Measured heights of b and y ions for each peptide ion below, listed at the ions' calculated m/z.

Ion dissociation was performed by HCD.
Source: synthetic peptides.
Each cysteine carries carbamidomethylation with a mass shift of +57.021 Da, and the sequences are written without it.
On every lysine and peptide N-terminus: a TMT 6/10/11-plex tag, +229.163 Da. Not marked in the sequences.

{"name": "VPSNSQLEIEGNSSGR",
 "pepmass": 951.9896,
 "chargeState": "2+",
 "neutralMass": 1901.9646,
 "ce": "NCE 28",
 "ms2": [[329.239, 100.0, "b1+"], [787.874, 21.0, "y15++"], [1574.740, 17.0, "y15+"], [577.269, 12.0, "y6+"], [819.396, 7.0, "y8+"], [706.311, 4.0, "y7+"], [948.438, 4.0, "y9+"], [1084.584, 4.0, "b8+"], [955.541, 3.0, "b7+"], [1326.710, 3.0, "b10+"], [175.119, 2.0, "y1+"], [406.204, 2.0, "y4+"], [842.457, 2.0, "b6+"], [1061.522, 2.0, "y10+"], [1197.668, 2.0, "b9+"], [319.172, 1.0, "y3+"], [426.291, 1.0, "b2+"], [513.323, 1.0, "b3+"], [1276.613, 1.0, "y12+"]]}

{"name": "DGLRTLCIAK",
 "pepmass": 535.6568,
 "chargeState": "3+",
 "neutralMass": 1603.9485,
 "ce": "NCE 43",
 "ms2": [[447.313, 100.0, "y2+"], [376.276, 49.0, "y1+"], [560.397, 31.0, "y3+"], [345.197, 30.0, "b1+"], [515.303, 27.0, "b3+"], [720.428, 27.0, "y4+"], [630.887, 25.0, "y9++"], [402.219, 23.0, "b2+"], [336.206, 18.0, "b4++"], [523.287, 15.0, "b7++"], [579.829, 6.0, "b8++"], [833.512, 6.0, "y5+"], [615.347, 5.0, "b9++"], [934.559, 5.0, "y6+"], [386.729, 4.0, "b5++"], [443.271, 3.0, "b6++"], [671.404, 3.0, "b4+"], [885.536, 3.0, "b6+"], [1045.566, 2.0, "b7+"], [360.717, 1.0, "y4++"], [545.834, 1.0, "y7++"], [1229.687, 1.0, "b9+"]]}

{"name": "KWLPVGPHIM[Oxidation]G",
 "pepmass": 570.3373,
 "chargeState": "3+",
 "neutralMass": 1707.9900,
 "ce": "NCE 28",
 "ms2": [[687.427, 100.0, "b8++"], [443.799, 96.1, "b3++"], [336.159, 37.3, "y3+"], [223.075, 29.4, "y2+"], [541.860, 27.5, "b5++"], [387.257, 19.6, "b2++"], [823.413, 19.6, "y8+"], [743.969, 15.7, "b9++"], [618.897, 13.7, "b7++"], [294.218, 11.8, "b1++"], [627.292, 5.9, "y6+"], [473.218, 3.9, "y4+"], [492.326, 3.9, "b4++"], [886.591, 3.9, "b3+"], [412.210, 2.0, "y8++"]]}

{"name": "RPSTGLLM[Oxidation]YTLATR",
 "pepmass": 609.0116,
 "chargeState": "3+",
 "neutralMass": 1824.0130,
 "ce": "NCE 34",
 "ms2": [[477.800, 100.0, "b7++"], [175.119, 84.0, "y1+"], [724.399, 72.0, "y6+"], [561.336, 66.0, "y5+"], [421.258, 64.0, "b6++"], [551.318, 60.0, "b8++"], [460.288, 37.0, "y4+"], [347.204, 32.0, "y3+"], [364.716, 22.0, "b5++"], [683.374, 22.0, "b10++"], [841.509, 21.0, "b6+"], [871.434, 21.0, "y7+"], [739.916, 16.0, "b11++"], [775.434, 13.0, "b12++"], [825.958, 13.0, "b13++"], [632.850, 12.0, "b9++"], [728.425, 12.0, "b5+"], [954.593, 9.0, "b7+"], [276.167, 8.0, "y2+"], [193.639, 7.0, "b1++"], [386.271, 7.0, "b1+"], [436.221, 7.0, "y7++"], [984.518, 6.0, "y8+"], [285.682, 5.0, "b3++"], [336.206, 5.0, "b4++"]]}

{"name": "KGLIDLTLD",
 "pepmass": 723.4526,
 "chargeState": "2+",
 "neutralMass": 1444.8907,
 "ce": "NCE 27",
 "ms2": [[600.392, 100.0, "b7++"], [493.326, 83.0, "b5++"], [656.934, 83.0, "b8++"], [549.868, 35.0, "b6++"], [435.812, 12.0, "b4++"], [1098.729, 6.0, "b6+"], [247.129, 5.0, "y2+"], [587.428, 4.0, "b1+"], [348.177, 3.0, "y3+"], [870.618, 3.0, "b4+"], [985.645, 3.0, "b5+"], [1199.776, 3.0, "b7+"], [757.534, 2.0, "b3+"]]}

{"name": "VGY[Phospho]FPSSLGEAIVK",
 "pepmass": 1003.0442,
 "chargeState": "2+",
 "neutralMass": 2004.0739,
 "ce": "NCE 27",
 "ms2": [[376.276, 100.0, "y1+"], [776.358, 60.0, "b4+"], [329.239, 58.0, "b1+"], [475.344, 54.0, "y2+"], [1229.730, 46.0, "y10+"], [845.529, 38.0, "y6+"], [629.290, 31.0, "b3+"], [659.465, 30.0, "y4+"], [1629.813, 30.0, "b13+"], [588.428, 25.0, "y3+"], [1530.744, 24.0, "b12+"], [1376.799, 18.0, "y11+"], [1346.623, 17.0, "b10+"], [1676.850, 16.0, "y13+"], [386.260, 14.0, "b2+"], [1045.646, 14.0, "y8+"], [1160.559, 14.0, "b8+"], [1417.660, 11.0, "b11+"], [958.613, 10.0, "y7+"], [960.443, 9.0, "b6+"], [788.508, 6.0, "y5+"], [1047.475, 5.0, "b7+"], [1217.581, 5.0, "b9+"], [615.369, 4.0, "y10++"]]}

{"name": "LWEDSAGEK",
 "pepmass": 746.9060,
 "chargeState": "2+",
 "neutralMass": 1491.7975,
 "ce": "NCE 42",
 "ms2": [[343.254, 100.0, "b1+"], [376.276, 57.0, "y1+"], [562.340, 30.0, "y3+"], [720.409, 29.0, "y5+"], [773.403, 29.0, "b4+"], [529.334, 20.0, "b2+"], [633.377, 15.0, "y4+"], [658.376, 13.0, "b3+"], [505.318, 12.0, "y2+"], [835.436, 12.0, "y6+"], [860.435, 10.0, "b5+"], [1150.558, 6.0, "y8+"], [964.478, 5.0, "y7+"], [931.472, 3.0, "b6+"], [988.494, 3.0, "b7+"]]}

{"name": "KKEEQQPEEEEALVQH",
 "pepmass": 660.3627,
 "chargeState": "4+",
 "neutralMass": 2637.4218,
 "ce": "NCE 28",
 "ms2": [[486.968, 100.0, "b6+++"], [156.077, 99.0, "y1+"], [715.054, 72.0, "b12+++"], [562.333, 53.0, "b8+++"], [691.375, 45.0, "b11+++"], [605.347, 35.0, "b9+++"], [729.948, 33.0, "b6++"], [648.361, 31.0, "b10+++"], [752.749, 25.0, "b13+++"], [284.135, 21.0, "y2+"], [590.778, 18.0, "y10++"], [383.204, 17.0, "y3+"], [1072.078, 16.0, "b12++"], [444.281, 11.0, "b5+++"], [567.325, 11.0, "y5+"], [496.288, 9.0, "y4+"], [665.919, 9.0, "b5++"], [1128.620, 9.0, "b13++"], [696.367, 7.0, "y6+"], [785.772, 7.0, "b14+++"], [828.458, 7.0, "b15+++"], [401.595, 6.0, "b4+++"], [519.319, 6.0, "b7+++"], [1180.548, 6.0, "y10+"], [954.453, 5.0, "y8+"], [1036.559, 5.0, "b11++"], [825.410, 4.0, "y7+"], [842.995, 4.0, "b8++"], [907.517, 4.0, "b9++"], [358.581, 3.0, "b3+++"], [601.889, 3.0, "b4++"], [972.038, 3.0, "b10++"], [1178.154, 3.0, "b14++"], [294.218, 1.0, "b1++"], [537.368, 1.0, "b3++"], [1083.495, 1.0, "y9+"]]}

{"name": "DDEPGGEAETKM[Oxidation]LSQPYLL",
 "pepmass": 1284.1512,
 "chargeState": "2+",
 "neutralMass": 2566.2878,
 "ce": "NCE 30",
 "ms2": [[1032.004, 100.0, "b15++"], [589.267, 58.0, "b3+"], [460.224, 57.0, "b2+"], [1218.604, 42.0, "b18++"], [1162.062, 40.0, "b17++"], [505.302, 24.0, "y4+"], [967.974, 21.0, "b14++"], [345.197, 17.0, "b1+"], [924.458, 16.0, "b13++"], [929.405, 13.0, "b7+"], [867.916, 12.0, "b12++"], [1129.485, 11.0, "b9+"], [794.399, 10.0, "b11++"], [990.021, 6.0, "y16++"], [1080.530, 5.0, "b16++"], [633.361, 4.0, "y5+"], [743.341, 4.0, "b5+"], [245.186, 3.0, "y2+"], [686.319, 3.0, "b4+"], [800.362, 3.0, "b6+"], [1230.532, 3.0, "b10+"], [1587.790, 3.0, "b11+"], [1979.036, 3.0, "y16+"], [408.249, 2.0, "y3+"], [980.512, 2.0, "y8+"], [1438.818, 2.0, "y10+"], [1638.897, 1.0, "y12+"]]}